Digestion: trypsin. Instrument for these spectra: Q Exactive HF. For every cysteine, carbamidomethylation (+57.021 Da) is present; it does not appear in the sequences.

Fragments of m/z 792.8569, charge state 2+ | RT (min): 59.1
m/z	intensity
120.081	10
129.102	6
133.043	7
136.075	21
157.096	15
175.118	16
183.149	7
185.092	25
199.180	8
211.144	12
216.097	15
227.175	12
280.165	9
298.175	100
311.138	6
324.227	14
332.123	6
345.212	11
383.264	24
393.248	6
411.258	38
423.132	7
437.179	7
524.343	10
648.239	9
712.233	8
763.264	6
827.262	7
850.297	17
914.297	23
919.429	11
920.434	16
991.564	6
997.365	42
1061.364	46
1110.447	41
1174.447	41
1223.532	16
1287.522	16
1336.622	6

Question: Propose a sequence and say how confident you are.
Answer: SPLIIFSDCDM[Oxidation]DR (confidence 99%)

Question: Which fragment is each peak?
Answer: y1+ = 175.118 | y3+ = 437.179 | y5+ = 712.233 | y6+ = 827.262 | y7+ = 914.297 | y8+ = 1061.364 | y9+ = 1174.447 | y10+ = 1287.522 | b2+ = 185.092 | b3+ = 298.175 | b4+ = 411.258 | b5+ = 524.343 | y5-CH4SO+ = 648.239 | y6-CH4SO+ = 763.264 | y7-CH4SO+ = 850.297 | y8-CH4SO+ = 997.365 | y9-CH4SO+ = 1110.447 | y10-CH4SO+ = 1223.532 | y11-CH4SO+ = 1336.622 | b3-H2O+ = 280.165 | b4-H2O+ = 393.248 | a2+ = 157.096 | a4+ = 383.264 | int(PL-CO) = 183.149 | int(LI-CO) = 199.180 | int(PL) = 211.144 | int(LI) = 227.175 | int(PLI) = 324.227 | imm(F) = 120.081 | imm(C(cam)) = 133.043

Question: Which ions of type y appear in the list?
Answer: y1, y3, y5, y6, y7, y8, y9 and y10.

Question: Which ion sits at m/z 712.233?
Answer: You are looking at y5+ at m/z 712.233, which corresponds to the last 5 residues (CDMDR), charge 1+.

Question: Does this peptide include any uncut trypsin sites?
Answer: Missed sites: 0.

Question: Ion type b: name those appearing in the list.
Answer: b2, b3, b4 and b5.